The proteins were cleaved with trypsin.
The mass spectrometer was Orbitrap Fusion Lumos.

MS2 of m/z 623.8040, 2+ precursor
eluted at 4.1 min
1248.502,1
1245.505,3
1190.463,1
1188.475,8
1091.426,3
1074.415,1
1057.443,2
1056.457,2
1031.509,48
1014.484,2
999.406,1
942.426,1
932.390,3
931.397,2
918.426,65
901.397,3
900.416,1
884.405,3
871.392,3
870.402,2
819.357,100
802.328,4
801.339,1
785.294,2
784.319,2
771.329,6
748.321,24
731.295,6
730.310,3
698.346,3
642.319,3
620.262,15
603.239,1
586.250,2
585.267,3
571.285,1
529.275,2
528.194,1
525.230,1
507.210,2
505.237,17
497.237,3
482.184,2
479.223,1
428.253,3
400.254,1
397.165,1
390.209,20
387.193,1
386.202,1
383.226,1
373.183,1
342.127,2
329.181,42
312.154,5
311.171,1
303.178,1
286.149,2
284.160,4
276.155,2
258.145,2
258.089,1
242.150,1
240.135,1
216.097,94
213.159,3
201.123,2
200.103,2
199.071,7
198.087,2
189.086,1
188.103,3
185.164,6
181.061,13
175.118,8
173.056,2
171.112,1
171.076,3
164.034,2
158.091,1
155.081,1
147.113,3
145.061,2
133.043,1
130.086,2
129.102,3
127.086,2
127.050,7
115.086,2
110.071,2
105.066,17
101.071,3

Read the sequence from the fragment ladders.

Charge 2+ and m/z 623.8040 put the neutral mass of the precursor at 1245.593 Da.

y ions, from the C-terminus, starting at water plus a proton (19.018):
y1 175.118: +156.100 = R
y2 303.178: +128.060 = Q
y3 390.209: +87.031 = S
y4 505.237: +115.028 = D
y5 620.262: +115.025 = D
y6 748.321: +128.059 = Q
y7 819.357: +71.036 = A
y8 918.426: +99.069 = V
y9 1031.509: +113.083 = L/I
Step from the final y ion to the whole peptide (MH+): 215.09 = a gap consistent with N + T, or Q + S

Here is the b series, read from the N-terminus and starting from a proton (1.007):
b2 216.097: +215.090 = a gap consistent with N + T, or Q + S
b3 329.181: +113.084 = L/I
b4 428.253: +99.072 = V

Combined: (215.090 Da)LVAQDDSQR. These steps give only the mass of each gap. L stands for leucine or isoleucine, which have the same mass.

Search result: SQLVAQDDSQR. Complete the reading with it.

215.090 = SQ (calculated 215.091)
Peptide mass: 1245.595 Da (calculated).

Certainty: confident, 99%
Annotated peaks: {"imm. Q": 101.071, "y1-NH3": 158.091, "int(VA)": 171.112, "y1": 175.118, "int(LV-CO)": 185.164, "a2": 188.103, "b2-H2O": 198.087, "b2-NH3": 199.071, "int(AQ)": 200.103, "int(LV)": 213.159, "b2": 216.097, "int(QL)": 242.150, "y2-NH3": 286.149, "y2": 303.178, "b3-H2O": 311.171, "b3-NH3": 312.154, "b3": 329.181, "y3-NH3": 373.183, "y3": 390.209, "a4": 400.254, "b4": 428.253, "y4": 505.237, "y10-H2O++": 571.285, "y5-NH3": 603.239, "y5": 620.262, "y6-H2O": 730.310, "y6-NH3": 731.295, "y6": 748.321, "y7-H2O": 801.339, "y7-NH3": 802.328, "y7": 819.357, "y8-H2O": 900.416, "y8-NH3": 901.397, "y8": 918.426, "y9-NH3": 1014.484, "y9": 1031.509}